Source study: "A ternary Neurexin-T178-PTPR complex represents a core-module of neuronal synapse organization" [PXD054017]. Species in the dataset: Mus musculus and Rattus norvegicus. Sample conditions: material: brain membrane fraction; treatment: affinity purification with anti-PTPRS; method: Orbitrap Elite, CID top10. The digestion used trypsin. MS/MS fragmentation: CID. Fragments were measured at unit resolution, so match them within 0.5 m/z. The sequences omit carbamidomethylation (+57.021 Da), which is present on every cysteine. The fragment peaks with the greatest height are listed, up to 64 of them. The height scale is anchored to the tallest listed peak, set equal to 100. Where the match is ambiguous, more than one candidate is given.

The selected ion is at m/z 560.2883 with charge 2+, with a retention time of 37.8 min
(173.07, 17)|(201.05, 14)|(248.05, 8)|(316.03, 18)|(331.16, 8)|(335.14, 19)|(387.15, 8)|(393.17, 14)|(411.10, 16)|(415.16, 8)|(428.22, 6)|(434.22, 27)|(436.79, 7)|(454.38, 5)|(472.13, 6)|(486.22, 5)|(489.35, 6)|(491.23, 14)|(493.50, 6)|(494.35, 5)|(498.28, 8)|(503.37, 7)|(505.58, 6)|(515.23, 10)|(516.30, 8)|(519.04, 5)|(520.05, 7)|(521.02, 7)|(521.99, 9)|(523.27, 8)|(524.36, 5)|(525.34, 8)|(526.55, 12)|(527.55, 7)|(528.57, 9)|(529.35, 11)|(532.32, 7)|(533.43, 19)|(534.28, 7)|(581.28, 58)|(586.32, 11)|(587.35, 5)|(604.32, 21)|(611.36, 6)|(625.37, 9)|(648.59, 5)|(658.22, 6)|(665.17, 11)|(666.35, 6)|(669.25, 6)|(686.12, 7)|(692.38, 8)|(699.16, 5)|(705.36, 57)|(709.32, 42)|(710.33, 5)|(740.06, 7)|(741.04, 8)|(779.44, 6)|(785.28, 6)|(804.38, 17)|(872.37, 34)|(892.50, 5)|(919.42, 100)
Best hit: TVDVTICSPK
Certainty: firm, 99%
Chemical formula: C47H82N12O17S
Monoisotopic mass: 1118.5642 Da
Mass error: -1.9 ppm
Intensity explained: 37%
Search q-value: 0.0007
Precursor neutral mass: 1118.562 Da
Order taken from the database: T1-V2, S8-K10
Peaks accounted for:
(173.07, 17) "a2"|(201.05, 14) "b2"|(248.05, 8) "unassigned"|(316.03, 18) "b3"|(331.16, 8) "y3"|(335.14, 19) "unassigned"|(387.15, 8) "a4"|(393.17, 14) "unassigned"|(411.10, 16) "unassigned"|(415.16, 8) "b4"|(428.22, 6) "unassigned"|(434.22, 27) "unassigned"|(436.79, 7) "unassigned"|(454.38, 5) "unassigned"|(472.13, 6) "unassigned"|(486.22, 5) "unassigned"|(489.35, 6) "unassigned"|(491.23, 14) "y4"|(493.50, 6) "unassigned"|(494.35, 5) "unassigned"|(498.28, 8) "b5-H2O"|(503.37, 7) "unassigned"|(505.58, 6) "unassigned"|(515.23, 10) "unassigned"|(516.30, 8) "unassigned"|(519.04, 5) "unassigned"|(520.05, 7) "unassigned"|(521.02, 7) "unassigned"|(521.99, 9) "unassigned"|(523.27, 8) "unassigned"|(524.36, 5) "unassigned"|(525.34, 8) "unassigned"|(526.55, 12) "unassigned"|(527.55, 7) "unassigned"|(528.57, 9) "unassigned"|(529.35, 11) "unassigned"|(532.32, 7) "unassigned"|(533.43, 19) "unassigned"|(534.28, 7) "unassigned"|(581.28, 58) "unassigned"|(586.32, 11) "y5-H2O"|(587.35, 5) "unassigned"|(604.32, 21) "y5"|(611.36, 6) "b6-H2O"|(625.37, 9) "unassigned"|(648.59, 5) "unassigned"|(658.22, 6) "unassigned"|(665.17, 11) "unassigned"|(666.35, 6) "unassigned"|(669.25, 6) "unassigned"|(686.12, 7) "unassigned"|(692.38, 8) "unassigned"|(699.16, 5) "unassigned"|(705.36, 57) "y6"|(709.32, 42) "unassigned"|(710.33, 5) "unassigned"|(740.06, 7) "unassigned"|(741.04, 8) "unassigned"|(779.44, 6) "unassigned"|(785.28, 6) "unassigned"|(804.38, 17) "y7"|(872.37, 34) "unassigned"|(892.50, 5) "unassigned"|(919.42, 100) "y8"